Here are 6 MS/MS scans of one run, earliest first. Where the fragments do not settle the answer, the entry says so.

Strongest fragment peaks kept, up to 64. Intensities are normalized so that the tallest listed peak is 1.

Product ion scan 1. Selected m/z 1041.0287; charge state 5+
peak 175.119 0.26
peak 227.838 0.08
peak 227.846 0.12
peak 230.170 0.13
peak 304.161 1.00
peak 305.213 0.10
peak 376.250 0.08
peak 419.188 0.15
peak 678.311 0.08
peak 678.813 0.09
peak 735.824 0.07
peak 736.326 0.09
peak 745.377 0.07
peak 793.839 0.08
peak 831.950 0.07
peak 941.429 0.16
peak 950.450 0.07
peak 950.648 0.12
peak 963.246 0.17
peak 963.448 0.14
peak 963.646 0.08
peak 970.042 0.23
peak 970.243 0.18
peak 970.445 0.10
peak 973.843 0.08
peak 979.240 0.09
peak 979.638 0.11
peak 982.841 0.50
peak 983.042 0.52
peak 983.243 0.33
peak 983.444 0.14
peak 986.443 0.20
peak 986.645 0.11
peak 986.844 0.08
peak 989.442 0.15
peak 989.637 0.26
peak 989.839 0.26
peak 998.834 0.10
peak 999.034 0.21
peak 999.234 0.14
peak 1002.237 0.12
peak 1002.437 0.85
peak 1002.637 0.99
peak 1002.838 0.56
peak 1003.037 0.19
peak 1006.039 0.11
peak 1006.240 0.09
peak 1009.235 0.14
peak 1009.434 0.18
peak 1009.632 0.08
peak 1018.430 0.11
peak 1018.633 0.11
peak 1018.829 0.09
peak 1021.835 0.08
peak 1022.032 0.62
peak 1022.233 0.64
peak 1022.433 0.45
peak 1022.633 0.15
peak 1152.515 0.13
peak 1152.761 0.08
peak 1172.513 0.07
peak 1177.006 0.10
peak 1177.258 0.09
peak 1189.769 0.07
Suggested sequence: (+304.21)-AQGS(+79.97)DEDK(+304.21)LQNS(+79.97)DDDEK(+304.21)M(+15.99)QNT(+79.97)DDEERPQLS(+79.97)DDER
Certainty: medium, 80%
Alternatives: other - very low, 20%
Peak assignments:
peak 175.119 0.26 = y1
peak 227.838 0.08 = ?
peak 227.846 0.12 = ?
peak 230.170 0.13 = ?
peak 304.161 1.00 = y2
peak 305.213 0.10 = tag ion
peak 376.250 0.08 = b1
peak 419.188 0.15 = y3
peak 678.311 0.08 = y11-H3PO4^2
peak 678.813 0.09 = y11-H3PO4^2 iso1
peak 735.824 0.07 = y12-H3PO4^2
peak 736.326 0.09 = y12-H3PO4^2 iso1
peak 745.377 0.07 = b5-H3PO4
peak 793.839 0.08 = ?
peak 831.950 0.07 = b10-H3PO4^2
peak 941.429 0.16 = y8-H3PO4
peak 950.450 0.07 = ?
peak 950.648 0.12 = ?
peak 963.246 0.17 = ?
peak 963.448 0.14 = ?
peak 963.646 0.08 = ?
peak 970.042 0.23 = ?
peak 970.243 0.18 = ?
peak 970.445 0.10 = ?
peak 973.843 0.08 = ?
peak 979.240 0.09 = ?
peak 979.638 0.11 = ?
peak 982.841 0.50 = ?
peak 983.042 0.52 = ?
peak 983.243 0.33 = ?
peak 983.444 0.14 = b17^3
peak 986.443 0.20 = ?
peak 986.645 0.11 = ?
peak 986.844 0.08 = ?
peak 989.442 0.15 = b7-H3PO4
peak 989.637 0.26 = ?
peak 989.839 0.26 = ?
peak 998.834 0.10 = ?
peak 999.034 0.21 = ?
peak 999.234 0.14 = ?
peak 1002.237 0.12 = ?
peak 1002.437 0.85 = ?
peak 1002.637 0.99 = ?
peak 1002.838 0.56 = ?
peak 1003.037 0.19 = ?
peak 1006.039 0.11 = ?
peak 1006.240 0.09 = ?
peak 1009.235 0.14 = ?
peak 1009.434 0.18 = ?
peak 1009.632 0.08 = ?
peak 1018.430 0.11 = ?
peak 1018.633 0.11 = ?
peak 1018.829 0.09 = ?
peak 1021.835 0.08 = ?
peak 1022.032 0.62 = ?
peak 1022.233 0.64 = ?
peak 1022.433 0.45 = ?
peak 1022.633 0.15 = ?
peak 1152.515 0.13 = ?
peak 1152.761 0.08 = ?
peak 1172.513 0.07 = ?
peak 1177.006 0.10 = ?
peak 1177.258 0.09 = ?
peak 1189.769 0.07 = ?

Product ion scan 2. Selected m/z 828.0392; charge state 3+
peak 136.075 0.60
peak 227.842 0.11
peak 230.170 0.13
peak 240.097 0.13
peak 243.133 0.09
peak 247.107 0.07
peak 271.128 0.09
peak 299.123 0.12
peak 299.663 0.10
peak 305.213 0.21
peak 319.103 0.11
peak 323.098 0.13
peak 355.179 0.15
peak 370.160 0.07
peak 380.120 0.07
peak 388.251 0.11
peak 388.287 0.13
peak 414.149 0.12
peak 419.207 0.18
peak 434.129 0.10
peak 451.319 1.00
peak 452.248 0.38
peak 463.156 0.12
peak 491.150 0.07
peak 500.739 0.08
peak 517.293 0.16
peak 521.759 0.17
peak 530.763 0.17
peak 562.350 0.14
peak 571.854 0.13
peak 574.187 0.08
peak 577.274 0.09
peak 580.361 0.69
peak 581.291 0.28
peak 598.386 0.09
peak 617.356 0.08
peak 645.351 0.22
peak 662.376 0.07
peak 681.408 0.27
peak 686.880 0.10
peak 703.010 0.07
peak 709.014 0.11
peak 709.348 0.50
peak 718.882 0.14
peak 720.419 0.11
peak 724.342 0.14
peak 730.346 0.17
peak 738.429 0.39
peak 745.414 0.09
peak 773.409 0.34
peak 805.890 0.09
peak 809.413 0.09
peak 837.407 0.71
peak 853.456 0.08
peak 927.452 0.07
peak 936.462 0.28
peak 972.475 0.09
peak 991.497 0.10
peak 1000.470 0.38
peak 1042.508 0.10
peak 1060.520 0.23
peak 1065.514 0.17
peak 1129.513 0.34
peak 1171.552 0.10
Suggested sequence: not identified

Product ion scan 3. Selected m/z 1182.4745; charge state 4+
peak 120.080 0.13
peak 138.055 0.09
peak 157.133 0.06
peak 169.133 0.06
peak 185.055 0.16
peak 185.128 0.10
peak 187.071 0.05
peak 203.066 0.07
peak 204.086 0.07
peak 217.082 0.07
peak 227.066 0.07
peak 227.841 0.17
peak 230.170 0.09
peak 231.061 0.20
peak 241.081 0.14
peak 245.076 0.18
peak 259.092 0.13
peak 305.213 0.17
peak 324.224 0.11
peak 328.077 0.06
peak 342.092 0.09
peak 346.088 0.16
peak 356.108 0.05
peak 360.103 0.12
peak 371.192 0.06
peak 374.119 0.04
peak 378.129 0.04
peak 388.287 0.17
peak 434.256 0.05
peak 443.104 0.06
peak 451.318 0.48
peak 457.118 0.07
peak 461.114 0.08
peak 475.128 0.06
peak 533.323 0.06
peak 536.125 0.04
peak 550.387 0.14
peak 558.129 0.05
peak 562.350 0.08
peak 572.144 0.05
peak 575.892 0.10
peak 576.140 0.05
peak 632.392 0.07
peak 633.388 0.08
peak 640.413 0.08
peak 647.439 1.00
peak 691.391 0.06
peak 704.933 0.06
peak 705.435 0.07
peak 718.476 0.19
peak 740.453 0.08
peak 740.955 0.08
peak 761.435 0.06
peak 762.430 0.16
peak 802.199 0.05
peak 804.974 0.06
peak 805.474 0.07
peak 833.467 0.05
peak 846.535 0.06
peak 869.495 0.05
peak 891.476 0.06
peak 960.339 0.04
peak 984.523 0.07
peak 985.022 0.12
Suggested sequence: LAADEDDDDDDEEDDDEDDDDDDFDDEEAEEK(+304.21)APVK(+304.21)
Certainty: fairly high, 90%
Taxon: Homo sapiens; Residues whose order the peaks leave open: L1-A2, A3-D4, E5-D9, D10-F24
Peak assignments:
peak 120.080 0.13 = immonium F
peak 138.055 0.09 = ?
peak 157.133 0.06 = a2
peak 169.133 0.06 = ?
peak 185.055 0.16 = ?
peak 185.128 0.10 = b2
peak 187.071 0.05 = internal-AD
peak 203.066 0.07 = internal-DD-CO
peak 204.086 0.07 = ?
peak 217.082 0.07 = internal-DE-CO
peak 227.066 0.07 = internal-DE-H2O
peak 227.841 0.17 = ?
peak 230.170 0.09 = ?
peak 231.061 0.20 = internal-DD
peak 241.081 0.14 = internal-EE-H2O
peak 245.076 0.18 = internal-DE
peak 259.092 0.13 = internal-EE
peak 305.213 0.17 = tag ion
peak 324.224 0.11 = y3^2
peak 328.077 0.06 = ?
peak 342.092 0.09 = internal-DED-H2O
peak 346.088 0.16 = internal-DDD
peak 356.108 0.05 = internal-DEE-H2O
peak 360.103 0.12 = internal-DED
peak 371.192 0.06 = b4
peak 374.119 0.04 = internal-DEE
peak 378.129 0.04 = internal-DDF
peak 388.287 0.17 = ?
peak 434.256 0.05 = ?
peak 443.104 0.06 = ?
peak 451.318 0.48 = y1
peak 457.118 0.07 = ?
peak 461.114 0.08 = internal-DDDD
peak 475.128 0.06 = internal-DEDD
peak 533.323 0.06 = ?
peak 536.125 0.04 = ?
peak 550.387 0.14 = y2
peak 558.129 0.05 = ?
peak 562.350 0.08 = internal-EK(+304.21)
peak 572.144 0.05 = ?
peak 575.892 0.10 = y5^2
peak 576.140 0.05 = ?
peak 632.392 0.07 = ?
peak 633.388 0.08 = internal-EK(+304.21)A
peak 640.413 0.08 = y6^2
peak 647.439 1.00 = y3
peak 691.391 0.06 = internal-EEK(+304.21)
peak 704.933 0.06 = y7^2
peak 705.435 0.07 = y7^2 iso1
peak 718.476 0.19 = y4
peak 740.453 0.08 = y8^2
peak 740.955 0.08 = y8^2 iso1
peak 761.435 0.06 = ?
peak 762.430 0.16 = internal-AEEK(+304.21)
peak 802.199 0.05 = ?
peak 804.974 0.06 = y9^2
peak 805.474 0.07 = y9^2 iso1
peak 833.467 0.05 = ?
peak 846.535 0.06 = ?
peak 869.495 0.05 = y10^2
peak 891.476 0.06 = ?
peak 960.339 0.04 = b9
peak 984.523 0.07 = y12^2
peak 985.022 0.12 = y12^2 iso1

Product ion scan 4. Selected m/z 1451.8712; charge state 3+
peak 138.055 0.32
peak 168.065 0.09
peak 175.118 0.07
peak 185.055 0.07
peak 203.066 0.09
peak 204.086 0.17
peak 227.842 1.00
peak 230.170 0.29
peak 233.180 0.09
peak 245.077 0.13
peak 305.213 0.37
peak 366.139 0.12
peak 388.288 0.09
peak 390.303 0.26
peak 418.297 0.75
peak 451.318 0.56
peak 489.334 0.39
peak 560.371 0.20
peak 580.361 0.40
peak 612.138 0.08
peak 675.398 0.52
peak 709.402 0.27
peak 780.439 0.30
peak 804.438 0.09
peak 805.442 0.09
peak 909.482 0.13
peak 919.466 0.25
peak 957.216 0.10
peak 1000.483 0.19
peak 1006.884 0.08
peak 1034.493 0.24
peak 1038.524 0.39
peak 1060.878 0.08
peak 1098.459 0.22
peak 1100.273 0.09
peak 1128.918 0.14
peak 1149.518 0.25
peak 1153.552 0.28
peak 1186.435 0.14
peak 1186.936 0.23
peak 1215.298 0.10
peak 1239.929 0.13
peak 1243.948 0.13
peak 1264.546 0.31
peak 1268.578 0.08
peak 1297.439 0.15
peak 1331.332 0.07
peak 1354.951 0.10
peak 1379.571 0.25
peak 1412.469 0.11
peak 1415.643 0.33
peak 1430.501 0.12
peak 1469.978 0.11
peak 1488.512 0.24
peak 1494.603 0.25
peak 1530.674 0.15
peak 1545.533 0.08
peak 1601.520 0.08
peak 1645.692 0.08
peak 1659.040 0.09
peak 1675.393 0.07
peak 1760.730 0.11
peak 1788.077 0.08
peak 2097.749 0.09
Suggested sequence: (+304.21)-LAADEDDDDDDEEDDDEDDDDDDFDDEEAEEK(+304.21), carrying a sodium ion in place of a proton (+21.982 Da) at an undetermined site
Certainty: fairly high, 90%
Taxon: Homo sapiens
Peak assignments:
peak 138.055 0.32 = ?
peak 168.065 0.09 = ?
peak 175.118 0.07 = ?
peak 185.055 0.07 = ?
peak 203.066 0.09 = ?
peak 204.086 0.17 = ?
peak 227.842 1.00 = ?
peak 230.170 0.29 = ?
peak 233.180 0.09 = ?
peak 245.077 0.13 = internal-DE
peak 305.213 0.37 = tag ion
peak 366.139 0.12 = ?
peak 388.288 0.09 = ?
peak 390.303 0.26 = a1
peak 418.297 0.75 = b1
peak 451.318 0.56 = y1
peak 489.334 0.39 = b2
peak 560.371 0.20 = b3
peak 580.361 0.40 = y2
peak 612.138 0.08 = ?
peak 675.398 0.52 = b4
peak 709.402 0.27 = y3
peak 780.439 0.30 = y4
peak 804.438 0.09 = b5
peak 805.442 0.09 = b5 iso1
peak 909.482 0.13 = y5
peak 919.466 0.25 = b6
peak 957.216 0.10 = ?
peak 1000.483 0.19 = ?
peak 1006.884 0.08 = y14^2
peak 1034.493 0.24 = b7
peak 1038.524 0.39 = y6
peak 1060.878 0.08 = ?
peak 1098.459 0.22 = ?
peak 1100.273 0.09 = ?
peak 1128.918 0.14 = y16^2
peak 1149.518 0.25 = b8
peak 1153.552 0.28 = y7
peak 1186.435 0.14 = y17^2
peak 1186.936 0.23 = y17^2 iso1
peak 1215.298 0.10 = ?
peak 1239.929 0.13 = ?
peak 1243.948 0.13 = y18^2
peak 1264.546 0.31 = b9
peak 1268.578 0.08 = y8
peak 1297.439 0.15 = ?
peak 1331.332 0.07 = ?
peak 1354.951 0.10 = ?
peak 1379.571 0.25 = b10
peak 1412.469 0.11 = ?
peak 1415.643 0.33 = y9
peak 1430.501 0.12 = y21^2
peak 1469.978 0.11 = ?
peak 1488.512 0.24 = ?
peak 1494.603 0.25 = b11
peak 1530.674 0.15 = y10
peak 1545.533 0.08 = y23^2
peak 1601.520 0.08 = ?
peak 1645.692 0.08 = y11
peak 1659.040 0.09 = ?
peak 1675.393 0.07 = ?
peak 1760.730 0.11 = y12
peak 1788.077 0.08 = ?
peak 2097.749 0.09 = b16

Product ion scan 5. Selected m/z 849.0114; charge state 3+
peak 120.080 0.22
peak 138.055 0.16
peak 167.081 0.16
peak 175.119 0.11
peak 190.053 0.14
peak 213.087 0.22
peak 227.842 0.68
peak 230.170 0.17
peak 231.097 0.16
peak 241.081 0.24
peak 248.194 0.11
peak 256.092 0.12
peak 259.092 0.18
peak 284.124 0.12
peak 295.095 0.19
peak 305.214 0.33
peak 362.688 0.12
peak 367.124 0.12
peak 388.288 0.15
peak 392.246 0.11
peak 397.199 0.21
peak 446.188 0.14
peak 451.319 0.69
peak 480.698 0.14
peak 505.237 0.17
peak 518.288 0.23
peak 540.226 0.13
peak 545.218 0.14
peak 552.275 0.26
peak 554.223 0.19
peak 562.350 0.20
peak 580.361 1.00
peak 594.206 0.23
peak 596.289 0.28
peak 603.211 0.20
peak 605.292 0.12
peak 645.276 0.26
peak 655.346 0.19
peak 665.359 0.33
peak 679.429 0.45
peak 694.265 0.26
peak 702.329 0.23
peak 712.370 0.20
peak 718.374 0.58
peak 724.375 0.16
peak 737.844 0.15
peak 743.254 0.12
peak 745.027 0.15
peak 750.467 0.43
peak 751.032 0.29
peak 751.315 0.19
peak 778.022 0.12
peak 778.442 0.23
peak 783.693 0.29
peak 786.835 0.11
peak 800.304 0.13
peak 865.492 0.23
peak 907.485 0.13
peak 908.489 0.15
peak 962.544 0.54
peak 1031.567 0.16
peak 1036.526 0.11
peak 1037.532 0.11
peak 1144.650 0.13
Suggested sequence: (+304.21)-SS(+79.97)GHS(+79.97)S(+79.97)SELS(+79.97)PDAVEK(+304.21)
Certainty: low, 40%
Alternatives: (+304.21)-SS(+79.97)GHS(+79.97)SS(+79.97)ELS(+79.97)PDAVEK(+304.21) - very low, 35%; (+304.21)-SS(+79.97)GHSS(+79.97)S(+79.97)ELS(+79.97)PDAVEK(+304.21) - very low, 15%
Same sequence; the site is what is uncertain.
Taxon: Homo sapiens
Peak assignments, assuming the first:
peak 120.080 0.22 = ?
peak 138.055 0.16 = ?
peak 167.081 0.16 = ?
peak 175.119 0.11 = ?
peak 190.053 0.14 = ?
peak 213.087 0.22 = ?
peak 227.842 0.68 = ?
peak 230.170 0.17 = ?
peak 231.097 0.16 = ?
peak 241.081 0.24 = ?
peak 248.194 0.11 = ?
peak 256.092 0.12 = ?
peak 259.092 0.18 = ?
peak 284.124 0.12 = internal-PDA
peak 295.095 0.19 = ?
peak 305.214 0.33 = tag ion
peak 362.688 0.12 = ?
peak 367.124 0.12 = ?
peak 388.288 0.15 = ?
peak 392.246 0.11 = b1
peak 397.199 0.21 = ?
peak 446.188 0.14 = ?
peak 451.319 0.69 = y1
peak 480.698 0.14 = ?
peak 505.237 0.17 = ?
peak 518.288 0.23 = b3-H3PO4
peak 540.226 0.13 = ?
peak 545.218 0.14 = ?
peak 552.275 0.26 = ?
peak 554.223 0.19 = ?
peak 562.350 0.20 = y2-H2O
peak 580.361 1.00 = y2
peak 594.206 0.23 = ?
peak 596.289 0.28 = ?
peak 603.211 0.20 = b8-H3PO4^2
peak 605.292 0.12 = ?
peak 645.276 0.26 = ?
peak 655.346 0.19 = b4-H3PO4
peak 665.359 0.33 = ?
peak 679.429 0.45 = y3
peak 694.265 0.26 = ?
peak 702.329 0.23 = ?
peak 712.370 0.20 = ?
peak 718.374 0.58 = ?
peak 724.375 0.16 = ?
peak 737.844 0.15 = ?
peak 743.254 0.12 = b10-H3PO4^2
peak 745.027 0.15 = ?
peak 750.467 0.43 = y4
peak 751.032 0.29 = ?
peak 751.315 0.19 = ?
peak 778.022 0.12 = ?
peak 778.442 0.23 = ?
peak 783.693 0.29 = ?
peak 786.835 0.11 = ?
peak 800.304 0.13 = ?
peak 865.492 0.23 = y5
peak 907.485 0.13 = ?
peak 908.489 0.15 = ?
peak 962.544 0.54 = y6
peak 1031.567 0.16 = y7-H3PO4
peak 1036.526 0.11 = ?
peak 1037.532 0.11 = ?
peak 1144.650 0.13 = y8-H3PO4

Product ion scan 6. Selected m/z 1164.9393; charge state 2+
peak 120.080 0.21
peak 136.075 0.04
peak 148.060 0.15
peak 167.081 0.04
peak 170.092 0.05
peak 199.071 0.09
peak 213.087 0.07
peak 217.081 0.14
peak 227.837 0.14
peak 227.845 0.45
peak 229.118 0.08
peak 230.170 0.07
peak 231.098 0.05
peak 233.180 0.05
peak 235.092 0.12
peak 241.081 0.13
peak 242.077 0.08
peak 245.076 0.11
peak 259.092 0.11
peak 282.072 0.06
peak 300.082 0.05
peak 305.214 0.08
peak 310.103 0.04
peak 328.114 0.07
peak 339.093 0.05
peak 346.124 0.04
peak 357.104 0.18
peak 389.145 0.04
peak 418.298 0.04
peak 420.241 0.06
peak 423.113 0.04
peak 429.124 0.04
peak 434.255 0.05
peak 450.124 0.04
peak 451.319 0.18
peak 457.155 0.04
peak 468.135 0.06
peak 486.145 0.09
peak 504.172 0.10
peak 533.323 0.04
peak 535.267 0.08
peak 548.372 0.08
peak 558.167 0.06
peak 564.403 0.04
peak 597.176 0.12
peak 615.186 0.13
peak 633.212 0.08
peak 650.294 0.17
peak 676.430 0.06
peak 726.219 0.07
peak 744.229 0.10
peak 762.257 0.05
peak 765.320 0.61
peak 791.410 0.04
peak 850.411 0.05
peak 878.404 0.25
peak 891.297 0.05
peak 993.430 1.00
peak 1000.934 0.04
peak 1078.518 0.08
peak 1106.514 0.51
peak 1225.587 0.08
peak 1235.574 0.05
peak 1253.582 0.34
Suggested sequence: (+304.21)-DDDDIDLFGS(+79.97)DDEEESE
Certainty: medium, 80%
Alternatives: (+304.21)-DDDDIDLFGSDDEEES(+79.97)E - very low, 20%
Same sequence; the site is what is uncertain.
Taxon: Homo sapiens
Peak assignments, assuming the first:
peak 120.080 0.21 = immonium F
peak 136.075 0.04 = ?
peak 148.060 0.15 = y1
peak 167.081 0.04 = ?
peak 170.092 0.05 = ?
peak 199.071 0.09 = ?
peak 213.087 0.07 = ?
peak 217.081 0.14 = y2-H2O
peak 227.837 0.14 = ?
peak 227.845 0.45 = ?
peak 229.118 0.08 = internal-DI
peak 230.170 0.07 = ?
peak 231.098 0.05 = internal-EE-CO
peak 233.180 0.05 = ?
peak 235.092 0.12 = y2
peak 241.081 0.13 = internal-EE-H2O
peak 242.077 0.08 = ?
peak 245.076 0.11 = internal-DE
peak 259.092 0.11 = internal-EE
peak 282.072 0.06 = ?
peak 300.082 0.05 = ?
peak 305.214 0.08 = tag ion
peak 310.103 0.04 = ?
peak 328.114 0.07 = ?
peak 339.093 0.05 = ?
peak 346.124 0.04 = y3-H2O
peak 357.104 0.18 = ?
peak 389.145 0.04 = ?
peak 418.298 0.04 = ?
peak 420.241 0.06 = b1
peak 423.113 0.04 = ?
peak 429.124 0.04 = ?
peak 434.255 0.05 = ?
peak 450.124 0.04 = ?
peak 451.319 0.18 = ?
peak 457.155 0.04 = ?
peak 468.135 0.06 = ?
peak 486.145 0.09 = ?
peak 504.172 0.10 = ?
peak 533.323 0.04 = ?
peak 535.267 0.08 = b2
peak 548.372 0.08 = ?
peak 558.167 0.06 = ?
peak 564.403 0.04 = ?
peak 597.176 0.12 = ?
peak 615.186 0.13 = ?
peak 633.212 0.08 = ?
peak 650.294 0.17 = b3
peak 676.430 0.06 = ?
peak 726.219 0.07 = ?
peak 744.229 0.10 = ?
peak 762.257 0.05 = ?
peak 765.320 0.61 = b4
peak 791.410 0.04 = ?
peak 850.411 0.05 = a5
peak 878.404 0.25 = b5
peak 891.297 0.05 = ?
peak 993.430 1.00 = b6
peak 1000.934 0.04 = ?
peak 1078.518 0.08 = a7
peak 1106.514 0.51 = b7
peak 1225.587 0.08 = a8
peak 1235.574 0.05 = b8-H2O
peak 1253.582 0.34 = b8

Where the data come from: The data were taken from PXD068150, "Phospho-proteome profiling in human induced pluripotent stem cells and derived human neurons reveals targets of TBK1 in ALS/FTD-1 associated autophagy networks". The sample derives from Homo sapiens. The study identifies TBK1 phosphorylation targets linked to ALS/FTD by comparing isogenic induced pluripotent stem cell lines with different TBK1 genotypes, both as proliferating stem cells and as induced excitatory neurons. Samples were multiplexed with TMTpro 18-plex labels and analysed by phosphoproteomics normalised to protein abundance. Peptides were produced with trypsin as the protease. The experiment used HCD for fragmentation.